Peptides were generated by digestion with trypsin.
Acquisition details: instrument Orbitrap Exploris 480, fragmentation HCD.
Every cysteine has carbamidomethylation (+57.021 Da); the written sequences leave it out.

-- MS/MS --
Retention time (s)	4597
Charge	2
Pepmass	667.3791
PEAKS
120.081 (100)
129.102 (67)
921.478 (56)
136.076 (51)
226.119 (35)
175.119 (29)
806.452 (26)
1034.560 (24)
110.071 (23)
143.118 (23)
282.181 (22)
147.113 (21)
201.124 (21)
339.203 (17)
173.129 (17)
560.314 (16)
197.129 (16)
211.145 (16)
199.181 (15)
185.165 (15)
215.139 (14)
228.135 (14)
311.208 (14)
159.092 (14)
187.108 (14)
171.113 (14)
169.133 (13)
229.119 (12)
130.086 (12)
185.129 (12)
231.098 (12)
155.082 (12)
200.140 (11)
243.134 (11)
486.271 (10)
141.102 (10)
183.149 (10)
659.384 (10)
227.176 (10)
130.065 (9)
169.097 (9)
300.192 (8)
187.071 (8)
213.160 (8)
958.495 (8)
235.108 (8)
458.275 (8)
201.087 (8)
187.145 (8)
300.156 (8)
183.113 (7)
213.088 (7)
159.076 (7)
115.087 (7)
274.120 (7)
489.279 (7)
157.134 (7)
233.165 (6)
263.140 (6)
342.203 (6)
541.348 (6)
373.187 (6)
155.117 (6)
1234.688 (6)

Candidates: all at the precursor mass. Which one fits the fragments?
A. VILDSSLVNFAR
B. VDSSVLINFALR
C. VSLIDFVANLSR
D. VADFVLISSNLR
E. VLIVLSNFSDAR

Result: C, VSLIDFVANLSR.

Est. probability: 99%
Fragment ions:
| m/z | ion |
|---|---|
| 175.119 | y1 +R |
| 489.279 | y4 +NLS |
| 560.314 | y5 +A |
| 659.384 | y6 +V |
| 806.452 | y7 +F |
| 921.478 | y8 +D |
| 1034.560 | y9 +I |
| 1234.688 | y11 +SL |
| 187.108 | b2 +VS |
| 300.192 | b3 +L |
| 169.097 | b2-H2O |
| 282.181 | b3-H2O |
| 342.203 | internal LID |
| 120.081 | Imm-F |